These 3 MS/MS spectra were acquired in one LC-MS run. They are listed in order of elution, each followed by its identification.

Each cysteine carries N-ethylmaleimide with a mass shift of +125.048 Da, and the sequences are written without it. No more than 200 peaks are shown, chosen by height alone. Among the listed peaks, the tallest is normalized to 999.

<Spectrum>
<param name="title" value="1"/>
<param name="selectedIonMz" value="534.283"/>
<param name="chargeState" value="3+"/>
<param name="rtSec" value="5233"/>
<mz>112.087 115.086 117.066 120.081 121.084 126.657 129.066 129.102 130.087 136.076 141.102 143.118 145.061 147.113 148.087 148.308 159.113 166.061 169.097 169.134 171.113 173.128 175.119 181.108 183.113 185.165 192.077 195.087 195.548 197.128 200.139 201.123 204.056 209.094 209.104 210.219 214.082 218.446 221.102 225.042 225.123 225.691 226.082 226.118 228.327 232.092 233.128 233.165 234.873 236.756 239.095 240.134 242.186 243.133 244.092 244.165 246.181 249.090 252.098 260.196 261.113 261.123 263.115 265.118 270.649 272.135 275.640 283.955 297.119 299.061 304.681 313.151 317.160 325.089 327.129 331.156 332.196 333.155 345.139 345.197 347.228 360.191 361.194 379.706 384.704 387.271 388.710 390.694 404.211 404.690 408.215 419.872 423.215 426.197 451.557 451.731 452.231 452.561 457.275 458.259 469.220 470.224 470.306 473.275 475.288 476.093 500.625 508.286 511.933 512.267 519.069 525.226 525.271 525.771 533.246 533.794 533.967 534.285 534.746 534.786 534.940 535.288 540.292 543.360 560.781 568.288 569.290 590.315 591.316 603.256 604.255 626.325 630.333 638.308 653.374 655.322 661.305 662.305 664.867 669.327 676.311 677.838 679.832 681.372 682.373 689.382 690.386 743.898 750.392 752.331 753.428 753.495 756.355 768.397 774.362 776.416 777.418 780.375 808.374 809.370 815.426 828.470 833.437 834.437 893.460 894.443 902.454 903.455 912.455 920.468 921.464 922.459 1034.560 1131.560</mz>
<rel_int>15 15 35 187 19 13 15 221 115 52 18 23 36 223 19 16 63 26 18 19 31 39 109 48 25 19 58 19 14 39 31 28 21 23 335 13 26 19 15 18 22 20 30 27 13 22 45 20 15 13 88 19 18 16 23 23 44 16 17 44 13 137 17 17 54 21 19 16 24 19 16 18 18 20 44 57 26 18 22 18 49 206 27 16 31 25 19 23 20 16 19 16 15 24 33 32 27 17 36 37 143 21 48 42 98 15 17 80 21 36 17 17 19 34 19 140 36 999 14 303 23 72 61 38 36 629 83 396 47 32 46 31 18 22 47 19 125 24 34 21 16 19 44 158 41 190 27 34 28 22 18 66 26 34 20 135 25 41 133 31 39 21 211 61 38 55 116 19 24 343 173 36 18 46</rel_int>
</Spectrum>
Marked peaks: 117.066 is int(SG-CO); 129.102 is y1-H2O; 130.087 is y1-NH3; 136.076 is Y immonium; 145.061 is int(SG); 147.113 is y1; 173.128 is int(IS-CO); 181.108 is a2; 183.113 is int(IS-H2O); 201.123 is int(IS); 209.104 is b2; 214.082 is int(SGS-H2O); 232.092 is int(SGS); 233.128 is int(PY-CO); 244.092 is int(DQ); 246.181 is y2; 261.123 is int(PY); 275.640 is b5-H2O++; 327.129 is int(DQT-H2O); 345.139 is int(DQT); 345.197 is y6++; 347.228 is y3; 360.191 is int(PYV); 361.194 is int(PYV) iso1; 379.706 is y7-H2O++; 384.704 is b7++; 388.710 is y7++; 404.211 is b8-H2O++; 408.215 is y8-H2O++; 451.731 is y9-H2O++; 452.231 is y9-H2O++ iso1; 457.275 is y4-H2O; 458.259 is y4-NH3; 469.220 is b4; 470.224 is b4 iso1; 473.275 is int(PYVI); 475.288 is y4; 534.285 is precursor+++; 540.292 is a5; 568.288 is b5; 569.290 is b5 iso1; 590.315 is y5; 591.316 is y5 iso1; 653.374 is a6; 669.327 is b13-H2O++; 681.372 is b6; 682.373 is b6 iso1; 689.382 is y6; 690.386 is y6 iso1; 750.392 is b7-H2O; 768.397 is b7; 776.416 is y7; 777.418 is y7 iso1; 815.426 is y8-H2O; 833.437 is y8; 834.437 is y8 iso1; 894.443 is b9-H2O; 902.454 is y9-H2O; 903.455 is y9-H2O iso1; 912.455 is b9; 920.468 is y9; 921.464 is y9 iso1; 922.459 is y9 iso2
Peptide candidates:
1. AHPYVISGSVDQTVK [very high]
Explained intensity: 63%

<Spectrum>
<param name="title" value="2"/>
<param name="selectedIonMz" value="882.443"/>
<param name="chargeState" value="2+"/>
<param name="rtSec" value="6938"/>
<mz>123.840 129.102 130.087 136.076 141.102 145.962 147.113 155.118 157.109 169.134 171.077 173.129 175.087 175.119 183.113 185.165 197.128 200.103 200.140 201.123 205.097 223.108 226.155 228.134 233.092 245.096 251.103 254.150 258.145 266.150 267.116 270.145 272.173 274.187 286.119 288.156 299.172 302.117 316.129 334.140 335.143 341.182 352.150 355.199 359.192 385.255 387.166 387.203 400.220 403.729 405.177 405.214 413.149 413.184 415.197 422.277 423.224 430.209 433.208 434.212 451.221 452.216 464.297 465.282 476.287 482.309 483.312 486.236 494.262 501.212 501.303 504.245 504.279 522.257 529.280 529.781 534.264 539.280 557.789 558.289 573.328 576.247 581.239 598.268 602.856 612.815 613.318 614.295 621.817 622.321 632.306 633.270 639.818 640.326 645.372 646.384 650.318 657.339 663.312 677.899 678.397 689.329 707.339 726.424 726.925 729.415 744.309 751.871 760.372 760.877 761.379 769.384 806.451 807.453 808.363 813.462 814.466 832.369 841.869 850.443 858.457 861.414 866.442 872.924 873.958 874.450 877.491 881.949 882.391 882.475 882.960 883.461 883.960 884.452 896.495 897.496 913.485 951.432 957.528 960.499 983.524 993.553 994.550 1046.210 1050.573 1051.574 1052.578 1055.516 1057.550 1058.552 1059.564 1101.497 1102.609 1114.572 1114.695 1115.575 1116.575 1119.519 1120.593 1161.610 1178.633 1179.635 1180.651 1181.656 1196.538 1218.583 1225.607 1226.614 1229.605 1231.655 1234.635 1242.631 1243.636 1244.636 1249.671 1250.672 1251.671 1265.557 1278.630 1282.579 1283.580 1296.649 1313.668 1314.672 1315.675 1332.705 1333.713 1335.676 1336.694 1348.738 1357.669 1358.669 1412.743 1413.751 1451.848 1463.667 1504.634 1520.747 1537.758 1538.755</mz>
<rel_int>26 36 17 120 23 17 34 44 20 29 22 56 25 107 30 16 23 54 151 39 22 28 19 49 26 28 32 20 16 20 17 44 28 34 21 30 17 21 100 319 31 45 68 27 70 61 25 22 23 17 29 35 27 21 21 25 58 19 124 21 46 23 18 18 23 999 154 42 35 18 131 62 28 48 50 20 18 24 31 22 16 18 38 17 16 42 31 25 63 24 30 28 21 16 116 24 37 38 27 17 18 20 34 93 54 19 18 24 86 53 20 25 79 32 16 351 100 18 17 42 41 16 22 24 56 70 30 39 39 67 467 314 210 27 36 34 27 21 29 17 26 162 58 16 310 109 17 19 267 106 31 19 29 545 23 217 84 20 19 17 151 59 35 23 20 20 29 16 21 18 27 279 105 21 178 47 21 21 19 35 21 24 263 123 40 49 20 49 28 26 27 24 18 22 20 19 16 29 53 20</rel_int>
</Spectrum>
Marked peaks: 136.076 is Y immonium; 157.109 is y1-H2O; 173.129 is int(TV-CO); 175.119 is y1; 183.113 is int(TV-H2O); 200.103 is int(AQ); 201.123 is int(TV); 223.108 is a2; 233.092 is b2-H2O; 245.096 is int(PM(+15.99)); 251.103 is b2; 270.145 is int(STV-H2O); 288.156 is int(STV); 299.172 is int(VAQ); 302.117 is int(GPM(+15.99)); 334.140 is b3-H2O; 335.143 is b3-H2O iso1; 352.150 is b3; 359.192 is int(STVA); 385.255 is y3; 400.220 is int(TVAQ); 413.184 is int(PM(+15.99)PA); 423.224 is a4; 433.208 is b4-H2O; 434.212 is b4-H2O iso1; 451.221 is b4; 464.297 is y4-H2O; 465.282 is y4-NH3; 482.309 is y4; 483.312 is y4 iso1; 494.262 is a5; 504.245 is b5-H2O; 522.257 is b5; 529.280 is y9++; 529.781 is y9++ iso1; 557.789 is y10++; 558.289 is y10++ iso1; 576.247 is int(PM(+15.99)PAY); 621.817 is y11++; 622.321 is a6; 632.306 is b6-H2O; 645.372 is y5; 650.318 is b6; 657.339 is y12++; 689.329 is b7-H2O; 707.339 is b7; 813.462 is y7; 814.466 is y7 iso1; 850.443 is precursor-CH4SO++; 896.495 is y8-CH4SO; 897.496 is y8-CH4SO iso1; 951.432 is b9; 960.499 is y8; 993.553 is y9-CH4SO; 994.550 is y9-CH4SO iso1; 1050.573 is y10-CH4SO; 1051.574 is y10-CH4SO iso1; 1052.578 is y10-CH4SO iso2; 1055.516 is b11-CH4SO; 1057.550 is y9; 1058.552 is y9 iso1; 1059.564 is y9 iso2; 1101.497 is b11-H2O; 1114.572 is y10; 1115.575 is y10 iso1; 1116.575 is y10 iso2; 1119.519 is b11; 1178.633 is y11-CH4SO; 1179.635 is y11-CH4SO iso1; 1218.583 is b12-CH4SO; 1225.607 is y11-NH3; 1226.614 is y11-NH3 iso1; 1242.631 is y11; 1243.636 is y11 iso1; 1244.636 is y11 iso2; 1249.671 is y12-CH4SO; 1250.672 is y12-CH4SO iso1; 1251.671 is y12-CH4SO iso2; 1265.557 is b12-NH3; 1282.579 is b12; 1283.580 is b12 iso1; 1296.649 is y12-NH3; 1313.668 is y12; 1314.672 is y12 iso1; 1315.675 is y12 iso2; 1348.738 is y13-CH4SO; 1412.743 is y13; 1413.751 is y13 iso1
Peptide candidates:
1. YSTVAQGPM(+15.99)PAYPPLR [very high]
Explained intensity: 63%

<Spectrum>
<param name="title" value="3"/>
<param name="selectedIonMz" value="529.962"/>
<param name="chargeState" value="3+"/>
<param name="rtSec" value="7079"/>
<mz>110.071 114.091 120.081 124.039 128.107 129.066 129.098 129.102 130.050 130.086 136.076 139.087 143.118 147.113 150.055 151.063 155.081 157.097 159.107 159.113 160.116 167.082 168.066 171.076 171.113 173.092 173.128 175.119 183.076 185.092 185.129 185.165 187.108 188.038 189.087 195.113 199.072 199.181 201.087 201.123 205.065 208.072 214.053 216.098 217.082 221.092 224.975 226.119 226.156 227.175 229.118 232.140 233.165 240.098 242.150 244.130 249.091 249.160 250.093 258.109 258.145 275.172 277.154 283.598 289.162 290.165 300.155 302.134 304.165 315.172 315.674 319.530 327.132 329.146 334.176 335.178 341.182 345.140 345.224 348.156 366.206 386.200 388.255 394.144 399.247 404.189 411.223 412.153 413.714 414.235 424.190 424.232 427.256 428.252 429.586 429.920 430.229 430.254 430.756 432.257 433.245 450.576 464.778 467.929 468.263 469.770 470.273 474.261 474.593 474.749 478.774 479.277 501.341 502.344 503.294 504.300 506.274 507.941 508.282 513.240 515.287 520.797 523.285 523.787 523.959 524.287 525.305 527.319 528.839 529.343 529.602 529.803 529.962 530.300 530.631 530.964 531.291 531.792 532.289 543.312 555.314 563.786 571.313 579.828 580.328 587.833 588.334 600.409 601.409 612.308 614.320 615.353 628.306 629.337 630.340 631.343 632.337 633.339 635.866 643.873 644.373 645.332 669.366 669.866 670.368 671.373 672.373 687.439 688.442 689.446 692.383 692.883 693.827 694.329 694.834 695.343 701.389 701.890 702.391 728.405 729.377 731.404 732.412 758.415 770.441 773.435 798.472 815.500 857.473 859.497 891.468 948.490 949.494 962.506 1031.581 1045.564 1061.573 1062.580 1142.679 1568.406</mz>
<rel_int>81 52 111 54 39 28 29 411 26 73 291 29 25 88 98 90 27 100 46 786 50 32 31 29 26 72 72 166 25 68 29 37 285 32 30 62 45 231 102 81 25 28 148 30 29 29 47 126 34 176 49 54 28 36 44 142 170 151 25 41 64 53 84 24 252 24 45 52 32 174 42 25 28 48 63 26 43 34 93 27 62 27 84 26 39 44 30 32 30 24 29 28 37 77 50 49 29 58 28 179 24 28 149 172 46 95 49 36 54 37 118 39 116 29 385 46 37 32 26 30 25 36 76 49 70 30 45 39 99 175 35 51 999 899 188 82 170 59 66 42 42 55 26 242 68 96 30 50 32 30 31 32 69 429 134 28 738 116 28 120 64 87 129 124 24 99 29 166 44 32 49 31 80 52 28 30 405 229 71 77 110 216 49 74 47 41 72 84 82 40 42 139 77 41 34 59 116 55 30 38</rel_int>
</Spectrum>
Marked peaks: 159.113 is a2; 160.116 is a2 iso1; 175.119 is y1; 187.108 is b2; 232.140 is y2; 258.145 is int(SLG); 300.155 is int(LAD); 302.134 is b3; 345.224 is y3; 366.206 is y7++; 414.235 is int(ADKV); 428.252 is int(DKLA); 429.586 is y12+++; 429.920 is y12+++ iso1; 430.229 is b4; 430.254 is y8++; 430.756 is y8++ iso1; 432.257 is y4; 467.929 is y13+++; 468.263 is y13+++ iso1; 469.770 is b9-H2O++; 470.273 is b9-H2O++ iso1; 478.774 is b9++; 479.277 is b9++ iso1; 503.294 is y5; 504.300 is y5 iso1; 523.285 is y10++; 523.787 is y10++ iso1; 523.959 is precursor-H2O+++; 524.287 is y10++ iso2; 525.305 is b5-H2O; 529.962 is precursor+++; 530.300 is precursor+++ iso1; 530.631 is precursor+++ iso2; 530.964 is precursor+++ iso3; 543.312 is b5; 571.313 is y11-NH3++; 579.828 is y11++; 580.328 is y11++ iso1; 614.320 is y6-H2O; 632.337 is y6; 633.339 is y6 iso1; 643.873 is y12++; 644.373 is y12++ iso1; 692.383 is y13-H2O++; 692.883 is y13-H2O++ iso1; 701.389 is y13++; 701.890 is y13++ iso1; 702.391 is y13++ iso2; 729.377 is b7; 731.404 is y7; 732.412 is y7 iso1; 857.473 is b8; 859.497 is y8; 1045.564 is y10
Peptide candidates:
1. SVDKLADKVEASLGR [very high]
Explained intensity: 46%

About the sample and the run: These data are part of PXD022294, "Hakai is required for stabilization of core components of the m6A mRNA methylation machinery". Taxonomy: Drosophila melanogaster. Recorded for this sample: strain: S2R+; material: cells; genotype: control knockdown (lacZ dsRNA). The enzyme used for digestion was trypsin. Tandem mass spectra were obtained on Q Exactive Plus by means of HCD fragmentation.